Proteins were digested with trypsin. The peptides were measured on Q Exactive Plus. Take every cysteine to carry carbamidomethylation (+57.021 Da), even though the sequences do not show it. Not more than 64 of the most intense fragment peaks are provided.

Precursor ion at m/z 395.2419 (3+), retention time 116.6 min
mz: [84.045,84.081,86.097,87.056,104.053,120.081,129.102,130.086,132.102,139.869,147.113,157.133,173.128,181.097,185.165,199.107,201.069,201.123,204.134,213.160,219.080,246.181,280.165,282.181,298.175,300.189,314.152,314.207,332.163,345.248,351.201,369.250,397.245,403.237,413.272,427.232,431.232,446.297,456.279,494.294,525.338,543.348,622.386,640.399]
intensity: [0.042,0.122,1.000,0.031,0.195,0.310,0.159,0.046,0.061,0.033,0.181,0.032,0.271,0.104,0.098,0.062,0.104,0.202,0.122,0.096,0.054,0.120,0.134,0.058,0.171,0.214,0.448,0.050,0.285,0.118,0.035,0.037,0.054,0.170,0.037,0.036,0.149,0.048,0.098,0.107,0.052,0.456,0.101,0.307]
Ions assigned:
84.081	immonium K-NH3
86.097	immonium L/I
104.053	immonium M
129.102	y_1-H2O
130.086	y_1-NH3
147.113	y_1
173.128	y_3^2+
181.097	internal PT-H2O
185.165	internal LV-CO
199.107	internal PT
201.069	b_2-H2O
201.123	internal SL
213.160	internal LV
219.080	b_2
246.181	y_2
280.165	internal PTV-H2O
282.181	internal SLV-H2O
298.175	internal PTV
300.189	internal SLV
314.152	b_3-H2O
332.163	b_3
345.248	y_3
397.245	internal PTVV
403.237	a_4
413.272	internal SLVL
431.232	b_4
446.297	y_4
494.294	internal PPTVV
525.338	y_5-H2O
543.348	y_5
622.386	y_6-H2O
640.399	y_6
Possible sequences:
- MSLVLPPTVVK	secure, 99%
Modifications: none; Molecular formula: C55H98N12O14S; Calculated mass: 1182.7046 Da; Precursor mass error: -0.6 ppm; Explained intensity: 87%; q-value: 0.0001; Neutral mass: 1182.704 Da; Order taken from the database: M1-S2